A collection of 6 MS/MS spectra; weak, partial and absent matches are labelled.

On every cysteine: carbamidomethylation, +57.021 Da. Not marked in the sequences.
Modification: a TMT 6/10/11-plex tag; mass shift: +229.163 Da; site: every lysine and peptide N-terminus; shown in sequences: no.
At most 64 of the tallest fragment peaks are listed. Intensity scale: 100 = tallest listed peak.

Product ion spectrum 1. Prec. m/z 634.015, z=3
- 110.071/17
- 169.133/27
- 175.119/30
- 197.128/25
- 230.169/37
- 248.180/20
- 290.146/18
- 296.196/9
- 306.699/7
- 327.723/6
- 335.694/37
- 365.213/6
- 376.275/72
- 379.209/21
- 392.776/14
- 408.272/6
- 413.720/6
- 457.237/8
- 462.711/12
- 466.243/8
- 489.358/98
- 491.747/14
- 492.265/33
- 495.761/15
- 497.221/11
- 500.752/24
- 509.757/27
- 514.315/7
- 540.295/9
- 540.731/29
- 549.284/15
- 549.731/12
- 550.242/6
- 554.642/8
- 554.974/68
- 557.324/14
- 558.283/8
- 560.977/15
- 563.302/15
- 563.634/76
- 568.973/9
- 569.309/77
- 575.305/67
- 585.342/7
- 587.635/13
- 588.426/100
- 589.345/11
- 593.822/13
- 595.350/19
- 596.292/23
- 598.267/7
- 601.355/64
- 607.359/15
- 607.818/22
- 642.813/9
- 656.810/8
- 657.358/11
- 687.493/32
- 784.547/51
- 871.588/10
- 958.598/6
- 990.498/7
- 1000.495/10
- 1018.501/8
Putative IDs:
* RTNS(ph)SSSSPVVLK | good, 85%
* RTNSS(ph)SSSPVVLK | speculative, 10%
Matched peaks for the leading candidate:
- 376.275: y1
- 489.358: y2
- 588.426: y3
- 687.493: y4
- 784.547: y5
- 392.776: y5^2+
- 871.588: y6
- 601.355: b3
- 656.810: b10^2+
- 514.315: y8-H2O^2+
- 335.694: b4-H3PO4^2+
- 379.209: b5-H3PO4^2+
- 462.711: b6-H2O^2+
- 466.243: b7-H3PO4^2+
- 1018.501: b8-H3PO4
- 509.757: b8-H3PO4^2+
- 558.283: b9-H3PO4^2+
- 598.267: b9-H2O^2+
- 607.818: b10-H3PO4^2+
- 657.358: b11-H3PO4^2+
- 169.133: PV-CO internal
- 197.128: PV internal
- 296.196: PVV internal
- 230.169: cleaved tag

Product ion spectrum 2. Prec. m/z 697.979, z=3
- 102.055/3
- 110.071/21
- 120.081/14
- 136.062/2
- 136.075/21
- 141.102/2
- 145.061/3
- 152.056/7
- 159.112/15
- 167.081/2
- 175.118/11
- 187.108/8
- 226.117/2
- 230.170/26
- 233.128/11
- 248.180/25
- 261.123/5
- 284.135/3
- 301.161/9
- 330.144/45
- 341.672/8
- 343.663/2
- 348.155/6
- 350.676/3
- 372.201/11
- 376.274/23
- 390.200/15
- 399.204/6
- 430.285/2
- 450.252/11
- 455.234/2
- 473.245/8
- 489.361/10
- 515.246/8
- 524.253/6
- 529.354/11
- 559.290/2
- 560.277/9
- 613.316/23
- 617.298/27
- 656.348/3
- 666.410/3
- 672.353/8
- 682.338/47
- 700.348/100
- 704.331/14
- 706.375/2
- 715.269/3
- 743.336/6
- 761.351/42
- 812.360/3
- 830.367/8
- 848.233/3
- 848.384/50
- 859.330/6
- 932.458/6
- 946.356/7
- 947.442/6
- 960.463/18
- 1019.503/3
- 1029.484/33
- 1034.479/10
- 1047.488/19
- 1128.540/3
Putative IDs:
* GYYSPYSVSGSGSTAGS(ph)R | tentative, 55%
* GYYSPYSVSGSGS(ph)TAGSR | speculative, 35%
* GYYSPYSVSGSGST(ph)AGSR | speculative, 5%
Matched peaks for the leading candidate:
- 175.118: y1
- 715.269: y7
- 859.330: y9
- 946.356: y10
- 450.252: b2
- 613.316: b3
- 700.348: b4
- 960.463: b6
- 1047.488: b7
- 301.161: y3-H3PO4
- 372.201: y4-H3PO4
- 473.245: y5-H3PO4
- 560.277: y6-H3PO4
- 617.298: y7-H3PO4
- 704.331: y8-H3PO4
- 761.351: y9-H3PO4
- 848.384: y10-H3PO4
- 947.442: y11-H3PO4
- 1034.479: y12-H3PO4
- 682.338: b4-H2O
- 1029.484: b7-H2O
- 1128.540: b8-H2O
- 672.353: a4
- 932.458: a6
- 1019.503: a7
- 145.061: SG internal
- 159.112: SV-CO internal
- 187.108: SV internal
- 233.128: PY-CO internal
- 261.123: PY internal
- 330.144: YSP-H2O internal
- 348.155: YSP internal
- 136.075: immonium Y
- 230.170: cleaved tag

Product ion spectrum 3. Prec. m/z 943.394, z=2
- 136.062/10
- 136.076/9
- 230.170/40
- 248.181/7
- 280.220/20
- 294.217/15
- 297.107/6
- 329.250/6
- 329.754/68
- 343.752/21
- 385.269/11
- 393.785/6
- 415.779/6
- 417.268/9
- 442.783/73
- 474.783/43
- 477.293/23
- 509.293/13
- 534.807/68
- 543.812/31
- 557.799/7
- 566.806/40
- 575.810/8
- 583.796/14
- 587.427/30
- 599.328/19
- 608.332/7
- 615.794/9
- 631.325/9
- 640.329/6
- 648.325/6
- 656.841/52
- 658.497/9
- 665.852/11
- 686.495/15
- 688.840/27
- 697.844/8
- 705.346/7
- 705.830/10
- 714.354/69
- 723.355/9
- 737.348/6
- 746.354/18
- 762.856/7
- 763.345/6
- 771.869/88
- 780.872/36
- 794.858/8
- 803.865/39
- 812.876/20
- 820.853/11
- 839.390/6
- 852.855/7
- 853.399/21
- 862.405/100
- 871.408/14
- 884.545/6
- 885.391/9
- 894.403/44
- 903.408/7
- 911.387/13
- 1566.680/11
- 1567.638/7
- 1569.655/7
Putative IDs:
* KVM(ox)DS(ph)DEDDDY | firm, 99%
Matched peaks:
- 297.107: y2
- 587.427: b1
- 686.495: b2
- 615.794: b6^2+
- 852.855: b10^2+
- 509.293: b5-H3PO4^2+
- 566.806: b6-H3PO4^2+
- 631.325: b7-H3PO4^2+
- 688.840: b8-H3PO4^2+
- 746.354: b9-H3PO4^2+
- 803.865: b10-H3PO4^2+
- 658.497: a2
- 894.403: p-H3PO4^2+
- 911.387: p-CH4SO^2+
- 136.076: immonium Y
- 230.170: cleaved tag

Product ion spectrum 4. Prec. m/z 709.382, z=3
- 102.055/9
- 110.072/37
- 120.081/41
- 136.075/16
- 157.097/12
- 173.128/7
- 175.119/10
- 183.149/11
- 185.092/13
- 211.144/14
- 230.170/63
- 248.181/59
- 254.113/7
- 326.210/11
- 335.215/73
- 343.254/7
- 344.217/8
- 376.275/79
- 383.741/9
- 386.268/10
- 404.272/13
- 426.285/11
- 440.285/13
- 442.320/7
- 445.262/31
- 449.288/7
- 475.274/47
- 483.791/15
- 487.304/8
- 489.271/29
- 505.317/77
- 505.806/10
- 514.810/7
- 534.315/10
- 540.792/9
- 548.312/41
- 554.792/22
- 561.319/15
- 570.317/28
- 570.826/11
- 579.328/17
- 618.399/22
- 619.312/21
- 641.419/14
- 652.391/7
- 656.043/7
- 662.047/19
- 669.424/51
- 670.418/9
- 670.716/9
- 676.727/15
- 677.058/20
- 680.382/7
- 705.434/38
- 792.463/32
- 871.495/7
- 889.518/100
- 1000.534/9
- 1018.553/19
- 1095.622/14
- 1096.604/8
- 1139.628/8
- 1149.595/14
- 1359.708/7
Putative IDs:
* RITS(ph)PLMEPSSIEK | good, 95%
Matched peaks:
- 376.275: y1
- 505.317: y2
- 618.399: y3
- 705.434: y4
- 792.463: y5
- 889.518: y6
- 445.262: y6^2+
- 1018.553: y7
- 1149.595: y8
- 386.268: b1
- 489.271: b6^2+
- 554.792: b7^2+
- 619.312: b8^2+
- 487.304: y2-H2O
- 344.217: y4-H2O^2+
- 871.495: y6-H2O
- 669.424: b4-H3PO4
- 335.215: b4-H3PO4^2+
- 383.741: b5-H3PO4^2+
- 440.285: b6-H3PO4^2+
- 505.806: b7-H3PO4^2+
- 1139.628: b8-H3PO4
- 570.317: b8-H3PO4^2+
- 676.727: p-H3PO4^3+
- 157.097: PS-CO internal
- 183.149: PL-CO internal
- 185.092: PS internal
- 211.144: PL internal
- 102.055: immonium E
- 230.170: cleaved tag
- 570.826: b8-H3PO4^2+ isotope
- 670.418: b4-H3PO4 isotope
- 677.058: p-H3PO4^3+ isotope

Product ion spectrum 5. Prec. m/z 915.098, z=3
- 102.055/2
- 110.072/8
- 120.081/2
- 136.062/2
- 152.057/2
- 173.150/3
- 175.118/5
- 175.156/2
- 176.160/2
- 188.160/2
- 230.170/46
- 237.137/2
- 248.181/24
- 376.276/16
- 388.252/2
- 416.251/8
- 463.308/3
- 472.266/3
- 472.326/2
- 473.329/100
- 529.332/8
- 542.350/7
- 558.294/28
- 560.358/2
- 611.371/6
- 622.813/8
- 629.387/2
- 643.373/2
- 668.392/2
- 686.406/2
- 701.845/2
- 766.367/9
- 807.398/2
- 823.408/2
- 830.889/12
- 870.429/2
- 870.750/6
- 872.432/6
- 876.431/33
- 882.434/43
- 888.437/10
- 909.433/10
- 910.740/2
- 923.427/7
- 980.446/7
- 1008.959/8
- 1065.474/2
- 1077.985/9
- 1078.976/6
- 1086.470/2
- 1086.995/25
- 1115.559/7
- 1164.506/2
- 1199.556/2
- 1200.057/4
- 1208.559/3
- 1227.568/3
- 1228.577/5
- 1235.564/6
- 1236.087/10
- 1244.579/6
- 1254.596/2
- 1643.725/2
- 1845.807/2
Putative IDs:
* WLNSGRGDEASEEGQNGSS(ph)PK | tentative, 55%
* WLNSGRGDEASEEGQNGS(ph)SPK | tentative, 45%
Matched peaks for the leading candidate:
- 376.276: y1
- 473.329: y2
- 1164.506: y20^2+
- 416.251: b1
- 529.332: b2
- 643.373: b3
- 472.266: b6^2+
- 1115.559: b8
- 558.294: b8^2+
- 622.813: b9^2+
- 701.845: b11^2+
- 766.367: b12^2+
- 830.889: b13^2+
- 923.427: b15^2+
- 980.446: b16^2+
- 1008.959: b17^2+
- 542.350: y3-H3PO4
- 629.387: y4-H3PO4
- 686.406: y5-H3PO4
- 1065.474: y8-H2O
- 1643.725: b13-NH3
- 1086.995: b19-H3PO4^2+
- 388.252: a1
- 882.434: p-H3PO4^3+
- 102.055: immonium E
- 230.170: cleaved tag

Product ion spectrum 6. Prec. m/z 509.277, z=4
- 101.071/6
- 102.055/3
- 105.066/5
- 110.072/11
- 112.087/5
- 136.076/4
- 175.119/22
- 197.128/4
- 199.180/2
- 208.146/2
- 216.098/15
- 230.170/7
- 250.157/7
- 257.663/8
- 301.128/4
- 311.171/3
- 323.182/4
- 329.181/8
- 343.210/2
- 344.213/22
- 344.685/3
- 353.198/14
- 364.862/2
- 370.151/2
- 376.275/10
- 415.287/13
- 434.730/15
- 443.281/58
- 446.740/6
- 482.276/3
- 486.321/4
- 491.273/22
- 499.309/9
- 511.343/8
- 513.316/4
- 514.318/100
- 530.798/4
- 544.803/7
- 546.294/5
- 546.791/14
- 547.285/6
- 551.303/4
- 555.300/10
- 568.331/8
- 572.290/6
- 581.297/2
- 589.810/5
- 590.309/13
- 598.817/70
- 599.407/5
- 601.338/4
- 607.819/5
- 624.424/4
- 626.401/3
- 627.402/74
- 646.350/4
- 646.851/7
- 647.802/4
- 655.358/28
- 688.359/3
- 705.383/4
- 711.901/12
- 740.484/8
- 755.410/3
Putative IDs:
* NVALLSQLYHS(ph)PARR | firm, 99%
Matched peaks:
- 175.119: y1
- 499.309: y4
- 250.157: y4^2+
- 647.802: y10^2+
- 344.213: b1
- 443.281: b2
- 514.318: b3
- 627.402: b4
- 740.484: b5
- 568.331: y5-H3PO4
- 705.383: y6-H3PO4
- 353.198: y6-H3PO4^2+
- 434.730: y7-H3PO4^2+
- 491.273: y8-H3PO4^2+
- 555.300: y9-H3PO4^2+
- 598.817: y10-H3PO4^2+
- 655.358: y11-H3PO4^2+
- 711.901: y12-H3PO4^2+
- 415.287: a2
- 486.321: a3
- 599.407: a4
- 216.098: SQ internal
- 301.128: YH internal
- 311.171: LSQ-H2O internal
- 329.181: LSQ internal
- 101.071: immonium Q
- 110.072: immonium H
- 112.087: immonium R-NH3
- 136.076: immonium Y
- 230.170: cleaved tag

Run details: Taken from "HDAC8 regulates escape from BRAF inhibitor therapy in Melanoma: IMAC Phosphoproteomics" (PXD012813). Organism of origin: Homo sapiens. Cells lysed in RIPA buffer, 10 mg protein digested, TMT labelled; phosphotyrosine peptides immunoprecipitated (pY1000), flow-through enriched for pS/pT peptides by IMAC magnetic beads; LC-MS/MS on Q Exactive. The experiment used Q Exactive as its mass spectrometer.